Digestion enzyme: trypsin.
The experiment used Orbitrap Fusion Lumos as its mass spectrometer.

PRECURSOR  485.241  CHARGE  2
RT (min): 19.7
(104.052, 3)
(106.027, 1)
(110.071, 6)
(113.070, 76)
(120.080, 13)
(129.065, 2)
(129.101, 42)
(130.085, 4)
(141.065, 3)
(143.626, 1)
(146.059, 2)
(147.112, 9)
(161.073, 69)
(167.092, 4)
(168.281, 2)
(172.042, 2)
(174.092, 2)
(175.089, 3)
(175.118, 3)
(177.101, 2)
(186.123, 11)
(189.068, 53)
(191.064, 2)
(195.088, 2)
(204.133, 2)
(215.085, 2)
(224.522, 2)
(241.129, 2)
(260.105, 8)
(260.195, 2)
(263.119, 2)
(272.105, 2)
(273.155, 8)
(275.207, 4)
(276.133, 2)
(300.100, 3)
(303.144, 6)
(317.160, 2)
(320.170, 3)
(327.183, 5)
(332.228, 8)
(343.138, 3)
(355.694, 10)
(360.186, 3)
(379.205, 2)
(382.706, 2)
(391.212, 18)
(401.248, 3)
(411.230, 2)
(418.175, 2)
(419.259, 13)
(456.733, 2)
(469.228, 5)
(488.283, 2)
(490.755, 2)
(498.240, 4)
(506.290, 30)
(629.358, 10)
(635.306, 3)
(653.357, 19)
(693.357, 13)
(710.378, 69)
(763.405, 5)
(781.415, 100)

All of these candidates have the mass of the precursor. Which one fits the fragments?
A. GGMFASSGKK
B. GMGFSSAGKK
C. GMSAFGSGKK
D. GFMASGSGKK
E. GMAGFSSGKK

E (GMAGFSSGKK).

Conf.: 99%
Marked peaks:
immonium M	104.052
immonium F	120.080
internal AG	129.065
y1-H2O	129.101
y1-NH3	130.085
y1	147.112
a2	161.073
internal GK	186.123
b2	189.068
b3	260.105
internal SGK	273.155
y2	275.207
internal AGF	276.133
y6 2+	327.183
y3	332.228
y7 2+	355.694
internal SSGK	360.186
y8 2+	391.212
y4-H2O	401.248
y4	419.259
y9 2+	456.733
y5-H2O	488.283
y5	506.290
y6	653.357
y7-NH3	693.357
y7	710.378
y8-H2O	763.405
y8	781.415